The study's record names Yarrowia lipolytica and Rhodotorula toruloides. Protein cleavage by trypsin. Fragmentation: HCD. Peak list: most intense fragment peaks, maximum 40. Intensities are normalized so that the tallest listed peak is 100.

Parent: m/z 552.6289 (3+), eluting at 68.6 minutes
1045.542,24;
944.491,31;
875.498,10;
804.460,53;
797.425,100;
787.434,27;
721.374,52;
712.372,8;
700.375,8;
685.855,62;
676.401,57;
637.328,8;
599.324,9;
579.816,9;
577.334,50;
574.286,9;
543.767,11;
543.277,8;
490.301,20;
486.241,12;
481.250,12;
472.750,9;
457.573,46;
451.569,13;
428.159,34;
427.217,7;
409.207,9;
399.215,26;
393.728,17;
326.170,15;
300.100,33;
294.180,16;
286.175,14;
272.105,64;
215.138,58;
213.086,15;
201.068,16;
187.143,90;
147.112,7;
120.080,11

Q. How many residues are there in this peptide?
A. Its length is 15 residues.

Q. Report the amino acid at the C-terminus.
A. That is arginine (R).

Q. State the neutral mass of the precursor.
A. 1654.865 Da, where the mass equals 3 times (m/z − 1.00728).

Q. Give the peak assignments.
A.
120.080	F immonium
187.143	a2
213.086	int PD
215.138	b2
286.175	b3
326.170	int PDL
427.217	int PDLT
457.573	y12+++
472.750	y8++
481.250	y13+++
486.241	y4
574.286	int PDLTF
579.816	y10++
599.324	y5
637.328	y11++
685.855	y12++
700.375	y6
712.372	y13-H2O++
721.374	y13++
797.425	y7
944.491	y8
1045.542	y9

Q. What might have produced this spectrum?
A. TLAPDLTFPTLSHSR (0.99)